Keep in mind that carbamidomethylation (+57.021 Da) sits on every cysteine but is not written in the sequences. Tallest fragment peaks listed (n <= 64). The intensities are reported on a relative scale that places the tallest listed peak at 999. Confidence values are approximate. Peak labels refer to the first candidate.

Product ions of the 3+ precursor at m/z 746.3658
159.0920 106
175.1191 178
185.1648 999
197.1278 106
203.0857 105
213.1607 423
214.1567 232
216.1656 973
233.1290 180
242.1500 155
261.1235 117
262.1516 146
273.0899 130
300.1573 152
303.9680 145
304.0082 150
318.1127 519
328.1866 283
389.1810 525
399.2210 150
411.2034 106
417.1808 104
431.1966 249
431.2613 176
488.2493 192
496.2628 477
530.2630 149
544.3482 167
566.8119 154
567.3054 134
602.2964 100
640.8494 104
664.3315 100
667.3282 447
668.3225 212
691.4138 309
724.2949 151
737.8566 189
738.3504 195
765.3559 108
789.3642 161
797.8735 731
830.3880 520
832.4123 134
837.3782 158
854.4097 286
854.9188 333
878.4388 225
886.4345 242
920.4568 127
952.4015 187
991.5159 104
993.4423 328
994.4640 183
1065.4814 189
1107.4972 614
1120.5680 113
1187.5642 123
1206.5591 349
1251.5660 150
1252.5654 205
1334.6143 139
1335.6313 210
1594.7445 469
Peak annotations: 175.1191 [y1 +R] | 262.1516 [y2 +S] | 496.2628 [y4 +PH] | 667.3282 [y6 +GN] | 830.3880 [y7 +Y] | 993.4423 [y8 +Y] | 1107.4972 [y9 +N] | 1206.5591 [y10 +V] | 1334.6143 [y11 +Q] | 1594.7445 [y13 +PY] | 797.8735 [y13^2] | 854.4097 [y14^2 +L] | 213.1607 [b2 +VL] | 328.1866 [b3 +D] | 399.2210 [b4 +A] | 530.2630 [b5 +M] | 789.3642 [y13-NH3^2] | 185.1648 [a2] | 203.0857 [int. AM] | 233.1290 [int. PY-CO] | 261.1235 [int. PY] | 300.1573 [int. LDA] | 318.1127 [int. DAM] | 389.1810 [int. PYQ] | 431.1966 [int. LDAM] | 488.2493 [int. PYQV] | 602.2964 [int. PYQVN] | 765.3559 [int. PYQVNY] | 854.9188 [y14^2 M+1]
Proposed peptides:
  VLDAMLPYQVNYYGNPHSR	99%
PTMs: none; Molecular formula: C101H149N27O29S; Theoretical neutral mass: 2236.0735 Da; Bonds covered: 14 of 18; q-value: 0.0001; Taxon: Danio rerio; Precursor neutral mass: 2236.076 Da; Residues whose order the peaks leave open: V1-L2, P7-Y8, G14-N15, P16-H17
Further peaks fit a co-eluting peptide: QIWLDLGM(ox)EESR, 2+, precursor 746.86. Ions: 242.1500 [b2] | 724.2949 [y6] | 837.3782 [y7] | 952.4015 [y8] | 1065.4814 [y9] | 1251.5660 [y10]

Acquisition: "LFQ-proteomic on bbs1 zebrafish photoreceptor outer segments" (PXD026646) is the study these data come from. The sample is from Danio rerio. Sample conditions: material: photoreceptor outer segments (retina); genotype: bbs1 knockout; time: adult, 5 months; extract: sucrose gradient enriched outer segments. Proteolysis was carried out with trypsin. Data were collected with HCD fragmentation on Q Exactive HF.